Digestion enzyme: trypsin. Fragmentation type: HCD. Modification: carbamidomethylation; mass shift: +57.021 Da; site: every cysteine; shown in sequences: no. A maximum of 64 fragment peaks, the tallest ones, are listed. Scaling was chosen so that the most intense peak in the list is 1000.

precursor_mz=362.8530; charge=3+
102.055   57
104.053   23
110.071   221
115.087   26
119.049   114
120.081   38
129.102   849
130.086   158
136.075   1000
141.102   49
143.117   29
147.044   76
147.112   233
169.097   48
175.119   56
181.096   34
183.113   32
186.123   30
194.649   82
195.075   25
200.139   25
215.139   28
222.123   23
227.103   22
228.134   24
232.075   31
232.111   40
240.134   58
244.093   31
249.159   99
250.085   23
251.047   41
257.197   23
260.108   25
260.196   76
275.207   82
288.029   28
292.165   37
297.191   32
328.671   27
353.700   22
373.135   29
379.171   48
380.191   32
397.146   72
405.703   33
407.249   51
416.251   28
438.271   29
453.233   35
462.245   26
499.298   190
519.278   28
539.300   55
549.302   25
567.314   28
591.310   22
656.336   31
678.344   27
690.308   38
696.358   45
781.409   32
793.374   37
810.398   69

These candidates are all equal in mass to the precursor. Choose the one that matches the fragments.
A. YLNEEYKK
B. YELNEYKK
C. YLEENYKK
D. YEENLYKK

YLNEEYKK, listed as A.

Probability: 0.99
Labelled peaks: Imm-Y at 136.075 | y1-H2O at 129.102 | y1 at 147.112 | y1-NH3 at 130.086 | a2 at 249.159 | y2 at 275.207 | y6 at 810.398 | Imm-E at 102.055 | y5 at 696.358 | y6-NH3 at 793.374 | y6 2+ at 405.703 | y3 at 438.271 | NEE internal at 373.135 | y4 at 567.314 | y5-H2O at 678.344 | y7 2+ at 462.245 | y4-H2O at 549.302 | y2-H2O at 257.197